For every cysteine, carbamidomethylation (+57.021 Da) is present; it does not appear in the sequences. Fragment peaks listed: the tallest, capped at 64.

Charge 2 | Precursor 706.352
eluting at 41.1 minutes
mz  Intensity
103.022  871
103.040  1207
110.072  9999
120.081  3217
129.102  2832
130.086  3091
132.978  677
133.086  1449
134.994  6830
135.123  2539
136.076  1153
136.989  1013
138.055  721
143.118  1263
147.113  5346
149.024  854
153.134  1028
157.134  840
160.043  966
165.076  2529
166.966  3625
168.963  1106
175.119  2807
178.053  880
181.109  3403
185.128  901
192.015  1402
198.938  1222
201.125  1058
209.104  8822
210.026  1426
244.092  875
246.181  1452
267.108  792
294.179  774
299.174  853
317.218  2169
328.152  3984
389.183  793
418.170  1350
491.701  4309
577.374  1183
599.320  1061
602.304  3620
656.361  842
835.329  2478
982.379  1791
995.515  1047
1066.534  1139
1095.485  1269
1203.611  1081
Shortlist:
  HAHADSTDFLAVK: 0.99
PTMs: none; Chemical formula: C62H94N18O20; Monoisotopic mass: 1410.6892 Da; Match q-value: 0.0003; From protein: ATP-dependent DNA helicase Q4 (Recql4, Q75NR7); Location: 853-865; Taxon: Mus musculus; Precursor neutral mass: 1410.689 Da
Peak identities:
immonium H	110.07
immonium F	120.08
y1-18	129.10
y1-17	130.09
y1	147.11
internal LA-28	157.13
a2	181.11
internal LA	185.13
b2	209.10
y2	246.18
y3	317.22
b3-18	328.15
b8^2+	418.17
b9^2+	491.70
y5	577.37
y11^2+	602.30
b8	835.33
y9	995.52
y10	1066.53
b10	1095.49
y11	1203.61

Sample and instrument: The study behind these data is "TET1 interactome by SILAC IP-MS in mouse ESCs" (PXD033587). The sample was sourced from Mus musculus. The study asks whether TET1 has catalytic activity-independent functions at bivalent genes in mouse embryonic stem cells by mapping its protein interactome. FLAG-tagged TET1 immunoprecipitates were compared with empty-vector immunoprecipitates by SILAC, in two label-swapped biological replicates. Conditions of this sample: material: embryonic stem cells; silac mix: Tet1 FLAG IP (light) vs empty vector IP (heavy). Digest: trypsin. Instrument: LTQ Orbitrap Velos (fragmentation by HCD).